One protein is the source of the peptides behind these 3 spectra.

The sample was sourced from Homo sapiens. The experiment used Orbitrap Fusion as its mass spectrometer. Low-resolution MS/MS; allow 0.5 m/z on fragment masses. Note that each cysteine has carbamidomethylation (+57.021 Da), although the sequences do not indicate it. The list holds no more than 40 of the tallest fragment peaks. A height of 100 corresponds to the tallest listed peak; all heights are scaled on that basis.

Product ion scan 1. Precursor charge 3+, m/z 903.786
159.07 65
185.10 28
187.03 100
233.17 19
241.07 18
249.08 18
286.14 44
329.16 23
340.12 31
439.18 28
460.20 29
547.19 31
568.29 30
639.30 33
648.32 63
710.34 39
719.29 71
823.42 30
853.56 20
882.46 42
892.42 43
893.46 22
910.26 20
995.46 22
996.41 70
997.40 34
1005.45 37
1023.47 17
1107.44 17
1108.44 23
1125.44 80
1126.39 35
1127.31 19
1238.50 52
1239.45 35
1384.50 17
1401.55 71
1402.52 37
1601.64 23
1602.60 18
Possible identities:
* SVVPGGGAVEAALSIYLENYATSMGSR(+10.01), very strong, 99%
Peak assignments:
185.10: y1
329.16: y3
460.20: y4
547.19: y5
648.32: y6
719.29: y7
882.46: y8
996.41: y9
1125.44: y10
1238.50: y11
1401.55: y12
1601.64: y14
187.03: b2
286.14: b3
249.08: b6²⁺
853.56: b10
995.46: b12
1384.50: y12-NH3
159.07: a2
1107.44: y10-H2O or y21²⁺
1108.44: y10-NH3 or b13
997.40: y9 M+1
1126.39: y10 M+1
1239.45: y11 M+1
1402.52: y12 M+1
1602.60: y14 M+1

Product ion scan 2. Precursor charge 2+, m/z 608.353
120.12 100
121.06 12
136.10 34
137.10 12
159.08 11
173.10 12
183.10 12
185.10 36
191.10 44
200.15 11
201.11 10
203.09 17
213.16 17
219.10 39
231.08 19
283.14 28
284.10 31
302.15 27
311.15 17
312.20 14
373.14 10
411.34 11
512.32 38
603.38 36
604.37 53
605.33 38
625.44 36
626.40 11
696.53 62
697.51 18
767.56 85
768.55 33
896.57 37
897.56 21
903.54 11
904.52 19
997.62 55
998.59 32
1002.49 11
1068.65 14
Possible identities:
* FATEAAITILR(+10.01), very strong, 99%
Peak assignments:
185.10: y1
411.34: y3
512.32: y4
625.44: y5
696.53: y6
767.56: y7
896.57: y8
997.62: y9
1068.65: y10
219.10: b2
302.15: b3-H2O
191.10: a2
626.40: y5 M+1
697.51: y6 M+1
768.55: y7 M+1
897.56: y8 M+1
998.59: y9 M+1

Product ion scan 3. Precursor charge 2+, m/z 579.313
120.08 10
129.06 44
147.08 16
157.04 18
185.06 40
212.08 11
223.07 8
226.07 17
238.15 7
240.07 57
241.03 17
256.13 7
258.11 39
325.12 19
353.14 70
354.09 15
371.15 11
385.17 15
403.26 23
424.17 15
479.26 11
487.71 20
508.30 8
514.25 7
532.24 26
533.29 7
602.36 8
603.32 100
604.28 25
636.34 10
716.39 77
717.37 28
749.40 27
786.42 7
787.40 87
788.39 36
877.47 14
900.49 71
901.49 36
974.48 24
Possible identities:
* EQLAIAEFAR(+10.01), very strong, 99%
Peak assignments:
185.06: y1
256.13: y2
403.26: y3
532.24: y4
603.32: y5
716.39: y6
787.40: y7
900.49: y8
258.11: b2
371.15: b3
238.15: y2-H2O
385.17: y3-H2O
514.25: y4-H2O
240.07: b2-H2O
353.14: b3-H2O
424.17: b4-H2O
120.08: imm. F
533.29: y4 M+1
604.28: y5 M+1
717.37: y6 M+1
788.39: y7 M+1
901.49: y8 M+1

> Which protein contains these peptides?
T-complex protein 1 subunit alpha (TCP1, P17987).

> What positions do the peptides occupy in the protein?
SVVPGGGAVEAALSIYLENYATSMGSR (407-433), EQLAIAEFAR (434-443), FATEAAITILR (516-526).

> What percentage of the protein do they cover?
48 of 556 residues, which is 9%.